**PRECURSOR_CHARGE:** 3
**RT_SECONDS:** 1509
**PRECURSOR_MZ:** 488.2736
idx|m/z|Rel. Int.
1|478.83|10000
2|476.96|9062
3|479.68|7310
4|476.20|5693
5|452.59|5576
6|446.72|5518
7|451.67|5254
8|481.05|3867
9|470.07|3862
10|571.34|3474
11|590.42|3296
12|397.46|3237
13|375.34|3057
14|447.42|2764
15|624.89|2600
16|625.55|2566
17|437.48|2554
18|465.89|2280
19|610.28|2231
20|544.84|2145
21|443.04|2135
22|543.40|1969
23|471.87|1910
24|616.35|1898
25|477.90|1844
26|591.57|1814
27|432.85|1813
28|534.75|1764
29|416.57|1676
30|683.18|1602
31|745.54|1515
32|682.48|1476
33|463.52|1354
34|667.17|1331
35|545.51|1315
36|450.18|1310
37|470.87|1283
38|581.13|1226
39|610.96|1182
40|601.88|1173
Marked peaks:
mz,ion
481.05,b9(2+)
590.42,y5
375.34,y3
624.89,y11(2+)
437.48,b8(2+)
544.84,b10(2+)
745.54,b7
682.48,y12(2+)
Assignment: VDAK(+6)PEVQSQPPR(+6) 0.95
Mods: a heavy SILAC label on K4 and a heavy SILAC label on R13
Calculated mass: 1461.7978 Da
Precursor error: +0.8 ppm
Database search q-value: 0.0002
Protein match: Ras GTPase-activating protein-binding protein 2 (G3bp2, P97379)
Taxon: Mus musculus
Measured neutral mass: 1461.799 Da

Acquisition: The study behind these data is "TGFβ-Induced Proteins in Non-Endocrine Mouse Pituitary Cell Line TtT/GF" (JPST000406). The sample was taken from Mus musculus. Recorded for this sample: strain: TtT/GF; material: cultured cells; silac mix: vehicle (light) and TGFβ (heavy); fraction: fraction 9. The peptides come from proteins digested with trypsin. Instrument = LTQ Orbitrap. Fragment tolerance: 0.5 m/z.